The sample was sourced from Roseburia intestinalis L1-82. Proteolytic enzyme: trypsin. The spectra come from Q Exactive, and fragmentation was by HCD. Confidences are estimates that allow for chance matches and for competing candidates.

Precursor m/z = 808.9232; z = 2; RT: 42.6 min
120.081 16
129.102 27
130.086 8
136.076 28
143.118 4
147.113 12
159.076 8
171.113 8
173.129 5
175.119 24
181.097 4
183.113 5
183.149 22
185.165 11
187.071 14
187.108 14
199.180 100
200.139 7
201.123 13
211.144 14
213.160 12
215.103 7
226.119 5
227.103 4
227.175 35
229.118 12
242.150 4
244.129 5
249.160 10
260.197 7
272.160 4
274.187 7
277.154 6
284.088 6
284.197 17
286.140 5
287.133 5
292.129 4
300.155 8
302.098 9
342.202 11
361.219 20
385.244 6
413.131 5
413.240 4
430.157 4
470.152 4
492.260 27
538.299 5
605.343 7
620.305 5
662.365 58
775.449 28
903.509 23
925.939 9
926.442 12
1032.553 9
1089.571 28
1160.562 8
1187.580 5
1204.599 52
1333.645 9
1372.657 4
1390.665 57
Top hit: LIGEN(deam)GEQLGIMSVR
Probability: 0.99
Elemental formula: C68H117N19O24S; Intensity explained: 65%; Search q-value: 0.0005; Neutral mass: 1615.832 Da
Assigned peaks: [(143.12, "internal IG-28"), (159.08, "internal GE-28"), (171.11, "internal IG"), (175.12, "y1"), (187.07, "internal GE"), (187.11, "internal SV"), (199.18, "a2"), (227.18, "b2"), (242.15, "internal QL"), (274.19, "y2"), (284.09, "internal GEN(deam)-18"), (284.20, "b3"), (300.16, "internal IGE"), (302.10, "internal GEN(deam)"), (361.22, "y3"), (385.24, "a4"), (413.24, "b4"), (430.16, "internal N(deam)GEQ"), (492.26, "y4"), (605.34, "y5"), (662.37, "y6"), (775.45, "y7"), (903.51, "y8"), (1032.55, "y9"), (1089.57, "y10"), (1187.58, "y11-17"), (1204.60, "y11"), (1333.65, "y12"), (1372.66, "y13-18"), (1390.67, "y13")]